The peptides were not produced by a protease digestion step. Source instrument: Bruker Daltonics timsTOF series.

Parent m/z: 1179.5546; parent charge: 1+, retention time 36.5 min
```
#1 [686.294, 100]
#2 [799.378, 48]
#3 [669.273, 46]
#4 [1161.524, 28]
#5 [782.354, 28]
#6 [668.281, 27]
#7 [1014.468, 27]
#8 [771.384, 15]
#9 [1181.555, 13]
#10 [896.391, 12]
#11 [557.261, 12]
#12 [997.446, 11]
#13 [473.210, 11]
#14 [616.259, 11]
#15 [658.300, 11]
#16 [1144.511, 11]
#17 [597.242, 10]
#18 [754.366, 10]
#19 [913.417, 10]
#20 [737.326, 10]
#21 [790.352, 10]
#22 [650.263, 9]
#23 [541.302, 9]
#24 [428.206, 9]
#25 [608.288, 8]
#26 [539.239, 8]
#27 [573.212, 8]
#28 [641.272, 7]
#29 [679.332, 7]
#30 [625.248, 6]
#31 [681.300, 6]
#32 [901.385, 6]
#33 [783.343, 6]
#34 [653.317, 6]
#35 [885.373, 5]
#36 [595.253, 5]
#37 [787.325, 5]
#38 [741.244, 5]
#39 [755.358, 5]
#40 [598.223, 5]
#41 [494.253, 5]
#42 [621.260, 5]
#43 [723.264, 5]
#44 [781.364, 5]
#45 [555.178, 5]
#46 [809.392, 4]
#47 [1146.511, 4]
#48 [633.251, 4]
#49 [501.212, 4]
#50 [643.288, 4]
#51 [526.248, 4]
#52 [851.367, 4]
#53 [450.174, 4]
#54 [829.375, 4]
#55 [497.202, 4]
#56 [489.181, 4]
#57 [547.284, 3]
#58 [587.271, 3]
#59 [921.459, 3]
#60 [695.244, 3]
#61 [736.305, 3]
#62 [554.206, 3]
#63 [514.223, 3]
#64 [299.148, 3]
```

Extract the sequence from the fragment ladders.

The precursor at m/z 1179.5546 with charge 1+ has a neutral mass of 1178.547 Da.

y series, read from the C-terminus, beginning at water plus a proton (19.018):
y(n) 494.253: +475.235 = a gap of unknown composition
y(n) 679.332: +185.079 = a gap that may be A + N, or G + Q (this step gives no order)
y(n) 921.459: +242.127 = a gap that may be E + L/I, or K + N (this step gives no order)
Beyond the last y ion, up to the whole peptide (MH+): 258.10 = a gap consistent with E + E

Reading the b ions from the N-terminus, with a proton (1.007) as the start:
b(n) 501.212: +500.205 = a gap of unknown composition
b(n) 686.294: +185.082 = a gap that may be A + N, or G + Q (this step gives no order)
b(n) 799.378: +113.084 = L/I
b(n) 913.417: +114.039 = N
b(n) 1014.468: +101.051 = T
What remains between the final b ion and the whole peptide (MH+, less water)? 147.08 = F

So far the sequence reads {258.10}{242.127}{185.082}LNTF, with masses in place of the unread parts. Read L as L or I.

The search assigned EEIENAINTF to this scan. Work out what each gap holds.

258.10 Da is EE, whose residues add up to 258.085.
242.127 Da is IE, whose residues add up to 242.127.
185.082 Da is NA, whose residues add up to 185.080.
Its calculated mass is 1178.546 Da, and the precursor gives 1178.547.

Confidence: high
Fragment assignments:
- 428.206: int IENA
- 494.253: y4
- 501.212: b4
- 547.284: y5-H2O
- 597.242: b5-H2O
- 598.223: b5-NH3
- 658.300: a6
- 668.281: b6-H2O
- 669.273: b6-NH3
- 679.332: y6
- 686.294: b6
- 771.384: a7
- 781.364: b7-H2O
- 782.354: b7-NH3
- 790.352: y7-H2O
- 799.378: b7
- 896.391: b8-NH3
- 913.417: b8
- 921.459: y8
- 997.446: b9-NH3
- 1014.468: b9
- 1161.524: precursor-H2O